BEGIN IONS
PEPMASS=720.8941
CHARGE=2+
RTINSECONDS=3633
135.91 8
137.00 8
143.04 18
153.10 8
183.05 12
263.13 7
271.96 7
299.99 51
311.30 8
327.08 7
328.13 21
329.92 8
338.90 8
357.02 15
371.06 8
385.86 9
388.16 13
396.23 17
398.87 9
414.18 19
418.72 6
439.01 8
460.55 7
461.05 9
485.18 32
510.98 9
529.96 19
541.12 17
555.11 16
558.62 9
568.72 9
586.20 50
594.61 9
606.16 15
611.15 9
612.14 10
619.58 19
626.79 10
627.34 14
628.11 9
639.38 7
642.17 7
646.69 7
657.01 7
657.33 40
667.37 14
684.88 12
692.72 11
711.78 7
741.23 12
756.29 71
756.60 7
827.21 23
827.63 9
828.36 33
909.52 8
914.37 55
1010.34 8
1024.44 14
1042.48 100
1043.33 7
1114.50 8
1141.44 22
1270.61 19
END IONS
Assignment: VAEVGASAVATAPAAR
Confidence: 0.99
Other candidates: none
Modifications: none | Calculated mass: 1439.7732 Da | Precursor mass error: +0.3 ppm | Intensity explained: 51% | Bond coverage: 9 of 15 | Protein's organism: Cupriavidus necator
Fragment annotation:
mz,ion
414.18,y4
485.18,y5
586.20,y6
657.33,y7
756.29,y8
914.37,y10
1042.48,y12
1141.44,y13
1270.61,y14
299.99,b3
639.38,y7-H2O
1024.44,y12-H2O
153.10,b2-H2O
143.04,a2
271.96,a3
371.06,a4
711.78,parent-H2O^2+
1043.33,y12 isotope

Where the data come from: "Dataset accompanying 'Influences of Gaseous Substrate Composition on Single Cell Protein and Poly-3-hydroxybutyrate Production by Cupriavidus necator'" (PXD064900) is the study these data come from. The material is from Cupriavidus necator H16. Cupriavidus necator was grown in bioreactors on different H2:CO2 gas ratios (1:1, 3:1, 8:1) to study single cell protein and PHB production. Cell pellets were sampled on days 0, 1 and 7 for label-free proteomics to compare protein expression across gas ratios and time. Sample details: strain: H16 (ATCC 17699); material: cell pellet; medium: defined minimal medium DSM 55 modified. The digest was prepared with trypsin. Acquisition was done on Orbitrap Fusion Lumos. The fragment scans are low resolution (about ±0.5 m/z).